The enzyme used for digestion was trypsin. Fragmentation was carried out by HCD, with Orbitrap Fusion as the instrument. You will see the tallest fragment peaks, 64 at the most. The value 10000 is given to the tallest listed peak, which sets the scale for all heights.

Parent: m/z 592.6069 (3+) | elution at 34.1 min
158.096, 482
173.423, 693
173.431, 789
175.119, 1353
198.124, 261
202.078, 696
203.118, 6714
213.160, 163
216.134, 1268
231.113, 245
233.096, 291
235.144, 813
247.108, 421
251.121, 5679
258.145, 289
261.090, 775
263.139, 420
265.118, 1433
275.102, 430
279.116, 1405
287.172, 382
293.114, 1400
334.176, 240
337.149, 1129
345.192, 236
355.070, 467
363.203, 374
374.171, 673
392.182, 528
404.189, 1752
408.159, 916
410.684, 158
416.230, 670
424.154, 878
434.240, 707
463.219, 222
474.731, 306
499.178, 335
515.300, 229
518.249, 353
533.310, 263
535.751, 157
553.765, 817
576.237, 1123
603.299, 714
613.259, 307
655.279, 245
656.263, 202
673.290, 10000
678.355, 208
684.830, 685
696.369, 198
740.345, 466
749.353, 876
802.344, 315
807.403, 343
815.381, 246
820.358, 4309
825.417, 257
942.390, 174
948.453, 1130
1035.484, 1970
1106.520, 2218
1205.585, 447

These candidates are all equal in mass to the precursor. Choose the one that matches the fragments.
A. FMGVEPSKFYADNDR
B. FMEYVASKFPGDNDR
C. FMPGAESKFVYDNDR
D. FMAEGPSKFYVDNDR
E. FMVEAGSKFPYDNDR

The answer is FMEYVASKFPGDNDR, option B. Looking at matched b and y ions, we get 4 for A, 19 for B, 4 for C, 4 for D and 4 for E.

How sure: 99%
Assigned peaks:
y1	175.119
y3	404.189
y5	576.237
y6	673.290
y6(2+)	337.149
y7	820.358
y7(2+)	410.684
y8	948.453
y8(2+)	474.731
y9	1035.484
y9(2+)	518.249
y10	1106.520
y10(2+)	553.765
y11	1205.585
y11(2+)	603.299
y12(2+)	684.830
y13(2+)	749.353
b2	279.116
b3	408.159
y6-H2O	655.279
y6-NH3	656.263
y7-H2O	802.344
y13-H2O(2+)	740.345
a2	251.121
SK-H2O internal	198.124
SK internal	216.134
ME-CO internal	233.096
YV-CO internal	235.144
VAS internal	258.145
ME internal	261.090
YV internal	263.139
EY-CO internal	265.118
EY-H2O internal	275.102
ASK internal	287.172
EY internal	293.114
YVA internal	334.176
SKF-H2O internal	345.192
SKF internal	363.203
EYV-H2O internal	374.171
EYV internal	392.182
MEY internal	424.154
ASKF internal	434.240
EYVA internal	463.219
PGDND internal	499.178